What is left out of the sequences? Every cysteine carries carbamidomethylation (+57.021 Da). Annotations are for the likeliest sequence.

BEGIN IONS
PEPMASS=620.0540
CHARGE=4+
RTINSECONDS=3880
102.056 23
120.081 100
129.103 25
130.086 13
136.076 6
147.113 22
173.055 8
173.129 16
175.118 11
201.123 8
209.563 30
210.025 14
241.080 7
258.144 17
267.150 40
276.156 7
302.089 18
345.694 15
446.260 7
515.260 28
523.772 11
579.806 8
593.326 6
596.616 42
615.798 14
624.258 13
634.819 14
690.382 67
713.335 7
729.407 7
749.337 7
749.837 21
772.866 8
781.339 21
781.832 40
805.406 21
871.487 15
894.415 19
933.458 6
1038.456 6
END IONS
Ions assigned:
y1 +K: 147.113
y2 +E: 276.156
y4 +GL: 446.260
y5 +F: 593.326
y6 +P: 690.382
y6 2+: 345.694
y7 +D: 805.406
y8 +Q: 933.458
b8 2+: 515.260
b12 2+: 772.866
b14 2+ +QD: 894.415
b14 3+: 596.616
y1-H2O: 129.103
y1-NH3: 130.086
y2-H2O: 258.144
b10-H2O 2+: 634.819
parent-NH3 4+: 615.798
E immonium: 102.056
F immonium: 120.081
Matches:
* RDRPVEFEKEEEQDPFGLEK (0.90)
Mass error: -0.1 ppm
Matched intensity: 59%
Cleavages seen: 8 of 19

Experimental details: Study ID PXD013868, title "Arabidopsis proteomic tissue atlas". In terms of species, the sample is from Arabidopsis thaliana. Conditions of this sample: strain: Columbia-0; genotype: wild type. Digestion enzyme: trypsin. Instrument: Q Exactive HF, HCD.